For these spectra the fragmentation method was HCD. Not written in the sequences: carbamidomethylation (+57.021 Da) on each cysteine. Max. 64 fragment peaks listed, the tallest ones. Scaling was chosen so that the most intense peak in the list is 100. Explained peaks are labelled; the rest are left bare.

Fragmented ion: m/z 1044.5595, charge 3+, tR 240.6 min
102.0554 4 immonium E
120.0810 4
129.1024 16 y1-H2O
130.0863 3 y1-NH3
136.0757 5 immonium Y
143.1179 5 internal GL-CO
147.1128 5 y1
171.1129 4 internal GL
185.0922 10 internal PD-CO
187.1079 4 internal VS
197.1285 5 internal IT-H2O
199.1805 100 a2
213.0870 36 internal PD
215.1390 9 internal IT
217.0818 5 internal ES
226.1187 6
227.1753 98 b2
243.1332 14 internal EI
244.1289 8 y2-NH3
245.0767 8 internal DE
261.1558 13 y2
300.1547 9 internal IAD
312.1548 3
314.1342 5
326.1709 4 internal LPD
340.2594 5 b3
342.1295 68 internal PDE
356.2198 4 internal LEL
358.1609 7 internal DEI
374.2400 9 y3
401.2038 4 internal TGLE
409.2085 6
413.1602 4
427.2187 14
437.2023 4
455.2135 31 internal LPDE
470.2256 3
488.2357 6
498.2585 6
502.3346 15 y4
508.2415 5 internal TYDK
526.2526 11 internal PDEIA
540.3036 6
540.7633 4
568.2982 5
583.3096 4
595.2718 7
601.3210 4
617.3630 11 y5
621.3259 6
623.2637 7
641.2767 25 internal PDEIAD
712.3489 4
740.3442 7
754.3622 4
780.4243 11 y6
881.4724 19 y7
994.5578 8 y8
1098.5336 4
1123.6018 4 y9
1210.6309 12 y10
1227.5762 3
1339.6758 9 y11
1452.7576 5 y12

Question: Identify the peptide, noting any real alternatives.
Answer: LLLPDEIADVSTGLELLESEITYDKLNK - almost certain, 99%

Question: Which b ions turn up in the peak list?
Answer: b2 and b3.

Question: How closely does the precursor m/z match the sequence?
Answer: The calculated m/z comes out at 1044.5585, for an error of +1.0 ppm.

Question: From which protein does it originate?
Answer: Plasminogen activator inhibitor 2 (SERPINB2, P05120), residues 266 to 293.

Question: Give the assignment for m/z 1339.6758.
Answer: Ion: y11. m/z: 1339.6758. Corresponds to the last 11 residues (ESEITYDKLNK), charge 1+.